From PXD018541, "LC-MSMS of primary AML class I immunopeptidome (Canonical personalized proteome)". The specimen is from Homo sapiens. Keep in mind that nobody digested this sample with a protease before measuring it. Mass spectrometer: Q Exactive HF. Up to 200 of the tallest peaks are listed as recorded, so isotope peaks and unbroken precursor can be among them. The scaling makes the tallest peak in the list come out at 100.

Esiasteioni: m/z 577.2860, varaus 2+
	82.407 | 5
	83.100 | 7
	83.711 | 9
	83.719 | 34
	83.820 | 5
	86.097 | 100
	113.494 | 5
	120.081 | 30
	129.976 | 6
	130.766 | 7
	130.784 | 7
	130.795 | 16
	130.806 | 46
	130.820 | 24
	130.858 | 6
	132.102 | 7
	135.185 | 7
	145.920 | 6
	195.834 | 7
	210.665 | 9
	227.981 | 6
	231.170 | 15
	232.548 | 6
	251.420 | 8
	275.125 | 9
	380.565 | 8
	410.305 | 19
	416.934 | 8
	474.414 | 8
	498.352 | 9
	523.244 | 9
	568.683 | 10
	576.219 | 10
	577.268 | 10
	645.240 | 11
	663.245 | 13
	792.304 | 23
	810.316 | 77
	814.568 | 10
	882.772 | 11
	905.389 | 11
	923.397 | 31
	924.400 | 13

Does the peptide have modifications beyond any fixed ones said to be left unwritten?
Negative.

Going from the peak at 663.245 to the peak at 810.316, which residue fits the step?
The match is phenylalanine (F): gap 147.071, residue mass 147.068.

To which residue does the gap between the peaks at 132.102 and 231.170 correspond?
The residue mass of valine (V) is 99.068, which matches the gap of 99.068.

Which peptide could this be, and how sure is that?
HHADDSFLVL
Match probability: 99%

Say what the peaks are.
- 86.097: imm(L/I)
- 810.316: b7
- 923.397: b8
- 120.081: imm(F)
- 792.304: b7-H2O
- 231.170: y2
- 663.245: b6
- 924.400: b8 13C
- 905.389: b8-H2O
- 645.240: b6-H2O
- 275.125: b2
- 132.102: y1

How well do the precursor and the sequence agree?
Theoretical m/z = 577.2855, thus error = +0.9 ppm.

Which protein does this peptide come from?
Protein phosphatase Mn(2+)-dependent 1K (PPM1K, Q8N3J5), residues 286 to 295.